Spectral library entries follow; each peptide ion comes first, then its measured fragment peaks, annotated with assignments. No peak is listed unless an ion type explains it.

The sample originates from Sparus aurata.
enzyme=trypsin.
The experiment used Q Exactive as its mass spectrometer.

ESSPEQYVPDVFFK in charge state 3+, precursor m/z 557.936
[
1. {120.081, 66%} (immonium F)
2. {129.102, 42%} (y1-H2O)
3. {130.086, 19%} (y1-NH3)
4. {136.075, 100%} (immonium Y)
5. {147.112, 32%} (y1)
6. {199.070, 6%} (b2-H2O)
7. {294.180, 20%} (y2)
8. {312.154, 43%} (int VPD)
9. {355.159, 44%} (int PEQ)
10. {376.701, 21%} (y6^2)
11. {441.247, 18%} (y3)
12. {459.222, 15%} (int PDVF)
13. {512.198, 8%} (b5-H2O)
14. {540.317, 15%} (y4)
15. {606.290, 10%} (int PDVFF)
16. {640.254, 8%} (b6-H2O)
17. {658.263, 11%} (b6)
18. {752.394, 84%} (y6)
19. {803.316, 10%} (b7-H2O)
20. {821.326, 7%} (b7)
]
Match probability: 99%